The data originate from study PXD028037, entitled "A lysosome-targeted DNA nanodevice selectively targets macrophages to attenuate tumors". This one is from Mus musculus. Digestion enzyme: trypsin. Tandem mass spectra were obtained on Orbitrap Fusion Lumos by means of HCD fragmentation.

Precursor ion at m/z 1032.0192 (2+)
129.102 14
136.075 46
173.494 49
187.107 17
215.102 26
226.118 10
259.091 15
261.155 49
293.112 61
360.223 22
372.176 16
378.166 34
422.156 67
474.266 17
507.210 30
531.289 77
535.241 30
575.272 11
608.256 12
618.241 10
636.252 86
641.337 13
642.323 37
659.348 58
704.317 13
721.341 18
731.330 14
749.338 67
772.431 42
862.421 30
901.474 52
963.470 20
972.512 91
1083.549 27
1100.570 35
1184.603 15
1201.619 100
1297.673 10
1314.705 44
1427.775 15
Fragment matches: y2 +NK = 261.155; y3 +V = 360.223; y4 +N = 474.266; y5 +G = 531.289; y6 +Q = 659.348; y7 +I = 772.431; y8 +E = 901.474; y9 +A = 972.512; y10 +Q = 1100.570; y11 +T = 1201.619; y12 +L = 1314.705; y13 +L = 1427.775; b2 +DV = 215.102; b3 +Y = 378.166; b4 +E = 507.210; b5 +E = 636.252; b6 +L = 749.338; b7 +L = 862.421; b8 +T = 963.470; y1-18 = 129.102; y6-17 = 642.323; y10-17 = 1083.549; y12-17 = 1297.673; b5-18 = 618.241; b6-18 = 731.330; a2 = 187.107; a5 = 608.256; a6 = 721.341; int(EE) = 259.091; int(YE) = 293.112; int(EEL) = 372.176; int(YEE) = 422.156; int(YEEL) = 535.241; imm(Y) = 136.075
Candidates, best first: {"DVYEELLTQAEIQGNVNK": "99%"}
PTMs: none; Precursor mass error: +1.0 ppm; Intensity explained: 92%; Bond coverage: 15 of 17; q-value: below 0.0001; Neutral mass: 2062.024 Da